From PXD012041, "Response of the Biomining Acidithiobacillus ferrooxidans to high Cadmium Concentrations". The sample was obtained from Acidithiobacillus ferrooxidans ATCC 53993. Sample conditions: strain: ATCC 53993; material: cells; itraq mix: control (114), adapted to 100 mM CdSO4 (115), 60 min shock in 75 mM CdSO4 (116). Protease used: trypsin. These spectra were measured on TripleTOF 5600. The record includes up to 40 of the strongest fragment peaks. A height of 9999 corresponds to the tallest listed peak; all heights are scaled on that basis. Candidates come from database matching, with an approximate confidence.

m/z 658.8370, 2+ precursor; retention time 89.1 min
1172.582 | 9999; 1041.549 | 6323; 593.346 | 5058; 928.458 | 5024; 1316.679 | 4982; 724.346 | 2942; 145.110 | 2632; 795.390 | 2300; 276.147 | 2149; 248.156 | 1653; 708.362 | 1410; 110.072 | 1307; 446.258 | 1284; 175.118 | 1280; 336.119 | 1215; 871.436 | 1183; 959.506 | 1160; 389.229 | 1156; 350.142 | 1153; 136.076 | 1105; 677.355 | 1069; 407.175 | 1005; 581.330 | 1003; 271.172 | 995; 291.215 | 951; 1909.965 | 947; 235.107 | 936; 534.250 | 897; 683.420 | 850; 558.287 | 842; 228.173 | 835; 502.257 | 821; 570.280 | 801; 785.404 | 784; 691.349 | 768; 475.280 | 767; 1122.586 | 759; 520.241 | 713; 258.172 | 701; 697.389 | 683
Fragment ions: 136.08 imm Y, 145.11 cleaved tag, 175.12 y(1), 235.11 int(AY), 248.16 a(1), 271.17 y(2)-NH3, 276.15 b(1), 336.12 int(GYD), 389.23 b(2), 446.26 b(3), 593.35 y(5), 691.35 y(6)-NH3, 708.36 y(6), 724.35 b(5), 795.39 b(6), 871.44 y(7), 928.46 y(8), 1041.55 y(9), 1316.68 p
Call: [iTRAQ4plex]-MLGYDAYALR, probability 0.99
Modifications: an iTRAQ 4-plex tag on the N-terminus | Matched intensity: 61% | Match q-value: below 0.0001 | Species: Acidithiobacillus ferrooxidans | Order not fixed by the main ion series: Y7-L9